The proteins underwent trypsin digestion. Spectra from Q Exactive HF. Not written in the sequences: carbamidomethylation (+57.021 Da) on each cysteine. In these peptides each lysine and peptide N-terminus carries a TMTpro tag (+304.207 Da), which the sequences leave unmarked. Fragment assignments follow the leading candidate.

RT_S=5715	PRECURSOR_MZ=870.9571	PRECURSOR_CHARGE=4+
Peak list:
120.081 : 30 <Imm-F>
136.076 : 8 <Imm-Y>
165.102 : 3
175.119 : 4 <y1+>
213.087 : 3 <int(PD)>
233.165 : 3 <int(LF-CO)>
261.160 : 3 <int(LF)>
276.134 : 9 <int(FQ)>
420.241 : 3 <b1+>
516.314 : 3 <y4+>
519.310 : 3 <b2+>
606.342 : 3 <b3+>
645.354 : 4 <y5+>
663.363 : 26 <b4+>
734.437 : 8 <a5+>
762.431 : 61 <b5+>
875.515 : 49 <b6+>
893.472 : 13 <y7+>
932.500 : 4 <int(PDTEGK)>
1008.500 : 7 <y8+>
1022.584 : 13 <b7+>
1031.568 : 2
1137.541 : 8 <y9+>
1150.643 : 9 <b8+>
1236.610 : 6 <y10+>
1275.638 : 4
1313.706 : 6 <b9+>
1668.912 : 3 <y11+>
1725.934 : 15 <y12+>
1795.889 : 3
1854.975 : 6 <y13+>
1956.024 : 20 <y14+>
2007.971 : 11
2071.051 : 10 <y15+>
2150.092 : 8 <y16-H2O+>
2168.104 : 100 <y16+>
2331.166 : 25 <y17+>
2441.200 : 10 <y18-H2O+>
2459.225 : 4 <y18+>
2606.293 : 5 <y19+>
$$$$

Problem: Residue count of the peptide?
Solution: 25 amino acid residues.

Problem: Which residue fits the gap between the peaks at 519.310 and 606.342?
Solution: The spacing of 87.032 matches serine (S), whose residue mass is 87.032.

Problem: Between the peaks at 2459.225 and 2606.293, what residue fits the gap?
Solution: It works out to 147.068, which fits phenylalanine (F) (residue mass 147.068).

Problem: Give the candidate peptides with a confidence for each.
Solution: DVSGVLFQYPDTEGKVEDFTELVER
Est. probability: 0.99

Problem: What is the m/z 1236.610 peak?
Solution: m/z 1236.610 represents y10+, namely the last 10 residues (VEDFTELVER), charge 1+.